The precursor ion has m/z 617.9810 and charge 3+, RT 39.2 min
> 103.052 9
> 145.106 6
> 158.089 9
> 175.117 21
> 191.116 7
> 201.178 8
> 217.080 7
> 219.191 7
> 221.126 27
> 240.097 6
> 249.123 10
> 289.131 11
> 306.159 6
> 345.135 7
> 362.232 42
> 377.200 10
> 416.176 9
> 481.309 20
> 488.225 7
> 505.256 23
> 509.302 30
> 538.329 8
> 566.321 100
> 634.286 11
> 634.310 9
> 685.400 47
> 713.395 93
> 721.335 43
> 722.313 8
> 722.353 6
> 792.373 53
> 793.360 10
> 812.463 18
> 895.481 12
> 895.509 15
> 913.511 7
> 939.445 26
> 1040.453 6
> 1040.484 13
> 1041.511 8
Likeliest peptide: [iTRAQ8plex]-GFGFVTFASEQAMR (99%)
Modified residues: an iTRAQ 8-plex tag on the N-terminus | Molecular formula: C77[13C]7H126N21[15N]O23S | Calculated mass: 1850.9292 Da | Protein: RRM domain-containing protein (Ahy_B03g068103, A0A445A903) | Protein positions: 50-63 | Protein's organism: Arachis hypogaea
Peak identities: 175.117 [y1] | 217.080 [internal-SE] | 249.123 [internal-TF] | 289.131 [y2-NH3] | 306.159 [y2] | 362.232 [b1] | 377.200 [y3] | 416.176 [internal-ASEQ] | 481.309 [a2] | 488.225 [y4-NH3] | 505.256 [y4] | 509.302 [b2] | 538.329 [a3] | 566.321 [b3] | 634.286 [y5] | 685.400 [a4] | 713.395 [b4] | 721.335 [y6] | 792.373 [y7] | 812.463 [b5] | 895.509 [b6-H2O] | 913.511 [b6] | 939.445 [y8] | 1040.484 [y9]

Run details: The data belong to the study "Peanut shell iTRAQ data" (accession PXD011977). Organism: Arachis hypogaea. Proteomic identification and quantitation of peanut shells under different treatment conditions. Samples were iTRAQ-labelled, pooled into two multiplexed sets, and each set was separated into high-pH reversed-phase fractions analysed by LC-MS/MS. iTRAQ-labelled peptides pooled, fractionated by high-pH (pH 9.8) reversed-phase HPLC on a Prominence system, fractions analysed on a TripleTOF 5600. Sample conditions: run type: fraction series; material: shell; extract: high-pH reversed-phase peptide fraction; itraq channels: mixed treatment conditions. Digestion was done with trypsin. Which instrument? TripleTOF 5600.